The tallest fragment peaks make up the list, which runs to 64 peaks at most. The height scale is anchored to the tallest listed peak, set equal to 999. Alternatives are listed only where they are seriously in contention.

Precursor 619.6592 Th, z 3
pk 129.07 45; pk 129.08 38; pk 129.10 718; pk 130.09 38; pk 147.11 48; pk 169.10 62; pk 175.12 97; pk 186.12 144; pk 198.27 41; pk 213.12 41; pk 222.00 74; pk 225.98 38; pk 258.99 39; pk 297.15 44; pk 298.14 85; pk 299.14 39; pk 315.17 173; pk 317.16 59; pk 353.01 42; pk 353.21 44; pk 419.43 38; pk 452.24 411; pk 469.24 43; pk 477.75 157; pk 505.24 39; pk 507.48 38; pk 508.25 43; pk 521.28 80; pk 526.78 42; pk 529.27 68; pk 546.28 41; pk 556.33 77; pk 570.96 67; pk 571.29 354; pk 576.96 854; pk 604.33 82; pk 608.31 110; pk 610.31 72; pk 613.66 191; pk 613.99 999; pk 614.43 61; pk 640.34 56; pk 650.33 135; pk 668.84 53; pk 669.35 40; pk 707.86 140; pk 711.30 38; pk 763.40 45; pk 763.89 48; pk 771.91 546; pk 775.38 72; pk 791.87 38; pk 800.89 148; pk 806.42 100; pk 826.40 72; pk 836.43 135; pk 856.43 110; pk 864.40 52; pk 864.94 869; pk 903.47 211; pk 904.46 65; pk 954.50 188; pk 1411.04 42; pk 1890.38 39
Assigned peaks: y1 = 147.11 | y9 = 954.50 | y9(2+) = 477.75 | y16(2+) = 836.43 | y17(2+) = 864.94 | y17(3+) = 576.96 | b2 = 186.12 | b9 = 903.47 | b9(2+) = 452.24 | y1-H2O = 129.10 | y1-NH3 = 130.09 | y9-NH3(2+) = 469.24 | y17-NH3(2+) = 856.43 | b2-NH3 = 169.10 | precursor-H2O(3+) = 613.66 | precursor-NH3(3+) = 613.99
Best hit: KGSLKNGSMGSPVNQQPK (60%)

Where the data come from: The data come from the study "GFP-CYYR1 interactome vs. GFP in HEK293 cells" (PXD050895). Species of origin: Homo sapiens. The sample: strain: HEK293; material: cell lysate; extract: GFP-Trap affinity pull-down. Digested with trypsin. Acquisition details: instrument Q Exactive HF-X, fragmentation HCD.